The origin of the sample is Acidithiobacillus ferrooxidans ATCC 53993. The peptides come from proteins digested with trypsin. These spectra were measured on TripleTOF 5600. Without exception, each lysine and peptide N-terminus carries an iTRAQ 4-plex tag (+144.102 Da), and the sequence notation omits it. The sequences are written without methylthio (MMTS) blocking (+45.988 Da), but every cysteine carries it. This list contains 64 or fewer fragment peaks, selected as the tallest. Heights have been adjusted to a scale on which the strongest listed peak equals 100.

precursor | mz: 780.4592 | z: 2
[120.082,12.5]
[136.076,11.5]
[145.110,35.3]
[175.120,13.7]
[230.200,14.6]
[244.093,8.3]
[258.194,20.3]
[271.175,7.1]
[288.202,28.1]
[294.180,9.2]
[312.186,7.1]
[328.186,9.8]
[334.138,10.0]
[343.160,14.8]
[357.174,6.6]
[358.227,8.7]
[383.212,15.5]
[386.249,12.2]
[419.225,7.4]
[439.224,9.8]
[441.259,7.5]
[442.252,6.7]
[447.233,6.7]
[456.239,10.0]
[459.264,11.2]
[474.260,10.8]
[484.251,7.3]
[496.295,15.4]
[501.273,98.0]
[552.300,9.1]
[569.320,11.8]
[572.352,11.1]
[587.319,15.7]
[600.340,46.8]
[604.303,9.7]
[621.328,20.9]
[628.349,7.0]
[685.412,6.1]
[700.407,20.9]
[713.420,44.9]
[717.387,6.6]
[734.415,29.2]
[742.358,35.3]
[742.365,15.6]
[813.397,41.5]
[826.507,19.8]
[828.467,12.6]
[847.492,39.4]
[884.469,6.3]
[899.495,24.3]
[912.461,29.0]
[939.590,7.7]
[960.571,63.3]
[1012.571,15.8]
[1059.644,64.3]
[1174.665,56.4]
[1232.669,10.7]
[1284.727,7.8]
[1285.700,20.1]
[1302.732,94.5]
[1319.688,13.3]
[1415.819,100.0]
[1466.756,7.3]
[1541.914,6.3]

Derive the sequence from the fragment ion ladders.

Precursor m/z = 780.4592, charge = 2+, neutral mass = 1558.904 Da.

Beginning at water plus a proton (19.018), read the y ions from the C-terminus:
y1 175.120: +156.102 = R
y2 288.202: +113.082 = L/I
y4 474.260: +186.058 = a gap that may be A + D, or E + G (this step gives no order)
y5 621.328: +147.068 = F
y6 734.415: +113.087 = L/I
y7 847.492: +113.077 = L/I
y8 960.571: +113.079 = L/I
y9 1059.644: +99.073 = V
y10 1174.665: +115.021 = D
y11 1302.732: +128.067 = Q
Intact peptide (MH+) less the final y ion: 257.18 = L/I with the terminal +144.10

Series: b; read from: N-terminus; start: a proton (1.007):
b1 258.194: +257.187 = L/I with the terminal +144.10
b2 386.249: +128.055 = Q
b3 501.273: +115.024 = D
b4 600.340: +99.067 = V
b5 713.420: +113.080 = L/I
b6 826.507: +113.087 = L/I
b7 939.590: +113.083 = L/I

Sequence with mass gaps: LQDVLLLF(186.058 Da)LR. Leu and Ile weigh the same, so both are written L.

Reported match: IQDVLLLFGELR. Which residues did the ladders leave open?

Gap 186.058 -> GE (186.064)
Peptide mass: 1558.920 Da (calculated).

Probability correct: 99%
Assigned peaks: 120.082: F immonium, 175.120: y1, 230.200: a1, 258.194: b1, 271.175: y2-NH3, 288.202: y2, 328.186: internal-DVL, 334.138: internal-FGE, 343.160: internal-QDV, 386.249: b2, 456.239: internal-QDVL, 474.260: y4, 484.251: b3-NH3, 501.273: b3, 600.340: b4, 604.303: y5-NH3, 621.328: y5, 713.420: b5, 717.387: y6-NH3, 734.415: y6, 826.507: b6, 847.492: y7, 939.590: b7, 960.571: y8, 1059.644: y9, 1174.665: y10, 1284.727: y11-H2O, 1285.700: y11-NH3, 1302.732: y11